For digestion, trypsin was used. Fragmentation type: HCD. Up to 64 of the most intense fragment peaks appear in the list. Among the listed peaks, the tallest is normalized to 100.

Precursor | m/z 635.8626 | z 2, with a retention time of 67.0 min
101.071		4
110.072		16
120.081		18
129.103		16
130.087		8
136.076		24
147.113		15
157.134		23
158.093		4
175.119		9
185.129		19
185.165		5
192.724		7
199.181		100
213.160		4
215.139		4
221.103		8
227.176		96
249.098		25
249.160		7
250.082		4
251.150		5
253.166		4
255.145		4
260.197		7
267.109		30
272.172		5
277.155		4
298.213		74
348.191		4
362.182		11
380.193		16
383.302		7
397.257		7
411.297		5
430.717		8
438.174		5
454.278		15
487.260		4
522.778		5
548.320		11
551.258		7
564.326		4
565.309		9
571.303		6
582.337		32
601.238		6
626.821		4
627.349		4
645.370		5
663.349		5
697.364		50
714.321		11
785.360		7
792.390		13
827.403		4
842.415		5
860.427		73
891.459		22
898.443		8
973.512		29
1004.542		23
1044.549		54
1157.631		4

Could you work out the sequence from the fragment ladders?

From precursor m/z 635.8626 and charge 2+, the neutral mass comes to 1269.711 Da.

y fragments, read from the C-terminus, starting with one water and one proton (19.018):
y1 147.113: +128.095 = K
y2 260.197: +113.084 = L/I
y3 397.257: +137.060 = H
y4 454.278: +57.021 = G
y5 582.337: +128.059 = Q
y6 697.364: +115.027 = a gap consistent with D
y7 860.427: +163.063 = Y
y8 973.512: +113.085 = L/I
y9 1044.549: +71.037 = A
y10 1157.631: +113.082 = L/I
Gap between the last y ion and the whole peptide (MH+): 113.09 = L/I

b ladder from the N-terminus, baseline proton = 1.007:
b2 227.176: +226.169 = a gap consistent with L/I + L/I
b3 298.213: +71.037 = A
b4 411.297: +113.084 = L/I

The steps fix LLALY<gap 115.027>QGHLK, where a mass stands for residues that they leave open. Read L as L or I.

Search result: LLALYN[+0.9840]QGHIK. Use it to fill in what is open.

115.027: N[+0.9840], 115.027 by calculation
The peptide's calculated mass is 1269.708 Da.

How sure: high, 99%
Peak annotations: 101.071 imm(Q), 110.072 imm(H), 129.103 y1-H2O, 130.087 y1-NH3, 136.076 imm(Y), 147.113 y1, 157.134 int(LA-CO), 185.129 int(LA), 199.181 a2, 227.176 b2, 249.160 int(LY-CO), 251.150 int(HI), 260.197 y2, 277.155 int(LY), 298.213 b3, 348.191 int(ALY), 383.302 a4, 397.257 y3, 411.297 b4, 430.717 y7²⁺, 438.174 int(N[+0.9840]QGH), 454.278 y4, 487.260 y8²⁺, 522.778 y9²⁺, 565.309 y5-NH3, 582.337 y5, 627.349 precursor-NH3²⁺, 697.364 y6, 860.427 y7, 973.512 y8, 1044.549 y9, 1157.631 y10